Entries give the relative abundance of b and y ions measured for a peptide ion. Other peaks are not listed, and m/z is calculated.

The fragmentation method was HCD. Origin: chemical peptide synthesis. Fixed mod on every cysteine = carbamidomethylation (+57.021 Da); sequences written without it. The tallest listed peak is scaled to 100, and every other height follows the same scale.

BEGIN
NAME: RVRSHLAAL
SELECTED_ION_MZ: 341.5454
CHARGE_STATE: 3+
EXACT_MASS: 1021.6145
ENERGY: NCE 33
{132.102, 34} (y1+)
{203.139, 9} (y2+)
{206.643, 1} (b3++)
{250.159, 4} (b4++)
{318.688, 100} (b5++)
{375.230, 61} (b6++)
{410.749, 63} (b7++)
{446.267, 8} (b8++)
{499.310, 4} (b4+)
{636.369, 8} (b5+)
{749.453, 2} (b6+)
{820.490, 1} (b7+)
END

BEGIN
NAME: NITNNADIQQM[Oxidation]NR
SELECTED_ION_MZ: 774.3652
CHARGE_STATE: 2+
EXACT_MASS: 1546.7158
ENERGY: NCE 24
{228.134, 62} (b2+)
{289.162, 17} (y2+)
{329.182, 19} (b3+)
{436.197, 29} (y3+)
{557.268, 14} (b5+)
{564.256, 45} (y4+)
{628.305, 26} (b6+)
{660.802, 100} (y11++)
{692.314, 90} (y5+)
{717.344, 20} (y12++)
{743.332, 21} (b7+)
{805.398, 24} (y6+)
{856.416, 23} (b8+)
{920.425, 63} (y7+)
{991.463, 32} (y8+)
{1105.505, 23} (y9+)
{1112.533, 10} (b10+)
{1219.548, 43} (y10+)
{1320.596, 48} (y11+)
END

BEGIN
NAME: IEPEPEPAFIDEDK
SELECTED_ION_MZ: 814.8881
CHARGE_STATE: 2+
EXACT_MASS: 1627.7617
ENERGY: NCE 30
{147.113, 5} (y1+)
{243.134, 20} (b2+)
{262.140, 5} (y2+)
{391.182, 6} (y3+)
{467.729, 24} (y8++)
{469.229, 5} (b4+)
{506.209, 13} (y4+)
{580.777, 70} (y10++)
{619.293, 9} (y5+)
{645.298, 8} (y11++)
{693.825, 26} (y12++)
{766.362, 14} (y6+)
{837.399, 7} (y7+)
{934.452, 91} (y8+)
{1063.494, 8} (y9+)
{1160.547, 100} (y10+)
{1289.590, 6} (y11+)
{1386.642, 19} (y12+)
END